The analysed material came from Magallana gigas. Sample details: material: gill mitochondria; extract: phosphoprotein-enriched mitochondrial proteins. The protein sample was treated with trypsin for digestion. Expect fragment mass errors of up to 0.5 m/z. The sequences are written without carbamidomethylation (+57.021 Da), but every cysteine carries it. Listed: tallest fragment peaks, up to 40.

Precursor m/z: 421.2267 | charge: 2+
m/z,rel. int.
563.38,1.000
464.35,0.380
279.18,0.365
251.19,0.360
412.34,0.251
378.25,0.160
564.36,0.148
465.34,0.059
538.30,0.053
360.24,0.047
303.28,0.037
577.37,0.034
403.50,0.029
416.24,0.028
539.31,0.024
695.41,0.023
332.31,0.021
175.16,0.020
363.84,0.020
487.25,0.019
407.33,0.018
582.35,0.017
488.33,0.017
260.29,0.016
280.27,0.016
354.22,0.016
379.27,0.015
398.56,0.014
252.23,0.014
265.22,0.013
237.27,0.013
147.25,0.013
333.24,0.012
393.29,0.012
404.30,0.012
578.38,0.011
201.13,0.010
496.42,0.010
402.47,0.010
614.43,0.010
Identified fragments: y5 = 563.38, y4 = 464.35, b2 = 279.18, a2 = 251.19, parent-H2O++ = 412.34, b3 = 378.25, y4 M+1 = 465.34, b3-H2O = 360.24, b6 = 695.41, y6++ = 363.84, b3 M+1 = 379.27
Proposed peptides:
#1 DYVGFIK, probability 0.99
Modified residues: none
Chemical formula: C41H60N8O11
Calculated mass: 840.4382 Da
Matched intensity: 80%
Bonds covered: 4 of 6
Observed mass: 840.439 Da
Stretches of unproven order: G4-I6